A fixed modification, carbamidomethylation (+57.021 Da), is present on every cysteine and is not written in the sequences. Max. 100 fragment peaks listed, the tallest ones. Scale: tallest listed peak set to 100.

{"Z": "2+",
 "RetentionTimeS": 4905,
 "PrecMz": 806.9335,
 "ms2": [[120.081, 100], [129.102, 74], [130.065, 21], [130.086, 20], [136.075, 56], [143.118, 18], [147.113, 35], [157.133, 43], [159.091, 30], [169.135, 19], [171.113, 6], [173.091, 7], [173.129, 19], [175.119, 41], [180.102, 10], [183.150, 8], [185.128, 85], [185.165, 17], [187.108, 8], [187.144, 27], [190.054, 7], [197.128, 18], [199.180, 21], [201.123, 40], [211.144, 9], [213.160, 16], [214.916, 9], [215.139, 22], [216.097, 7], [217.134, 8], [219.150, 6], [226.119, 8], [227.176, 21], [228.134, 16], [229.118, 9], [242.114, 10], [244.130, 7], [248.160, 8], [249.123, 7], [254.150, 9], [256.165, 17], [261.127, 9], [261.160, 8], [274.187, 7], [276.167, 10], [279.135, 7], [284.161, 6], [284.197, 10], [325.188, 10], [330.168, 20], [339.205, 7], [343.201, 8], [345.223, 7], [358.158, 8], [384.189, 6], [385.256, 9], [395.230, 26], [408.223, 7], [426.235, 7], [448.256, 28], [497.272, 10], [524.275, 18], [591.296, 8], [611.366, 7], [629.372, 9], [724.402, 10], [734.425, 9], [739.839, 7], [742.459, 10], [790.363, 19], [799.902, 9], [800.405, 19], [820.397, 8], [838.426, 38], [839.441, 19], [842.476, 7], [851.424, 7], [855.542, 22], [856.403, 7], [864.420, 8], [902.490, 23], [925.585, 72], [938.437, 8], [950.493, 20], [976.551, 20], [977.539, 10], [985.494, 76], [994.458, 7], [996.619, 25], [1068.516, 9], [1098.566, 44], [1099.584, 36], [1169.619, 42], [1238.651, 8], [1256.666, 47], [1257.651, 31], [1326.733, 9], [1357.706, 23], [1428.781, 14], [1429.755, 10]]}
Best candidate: LAATSALFNSLEFTK
Confidence: secure, 99%
Modified residues: none; Formula: C74H117N17O23; Error: +1.0 ppm; Bond coverage: 11 of 14; Precursor neutral mass: 1611.852 Da; Order taken from the database: L1-A2, N9-L11
Marked peaks:
y1 147.113
y2 248.160
y3 395.230
y4 524.275
y7 838.426
y8 985.494
y9 1098.566
y10 1169.619
y11 1256.666
y12 1357.706
b2 185.128
b3 256.165
y1-18 129.102
y1-17 130.086
y11-18 1238.651
b4-18 339.205
b5-18 426.235
b6-18 497.272
a2 157.133
internal-AAT-18 226.119
internal-AAT 244.130
internal-SLE 330.168
imm. F 120.081

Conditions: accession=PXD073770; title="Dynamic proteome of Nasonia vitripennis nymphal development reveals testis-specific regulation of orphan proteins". Source species: Nasonia vitripennis. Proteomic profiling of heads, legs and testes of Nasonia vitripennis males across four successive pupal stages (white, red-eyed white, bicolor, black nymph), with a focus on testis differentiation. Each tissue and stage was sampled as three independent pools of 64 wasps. Protein digestion was performed with trypsin. The measurements were made on Q Exactive HF.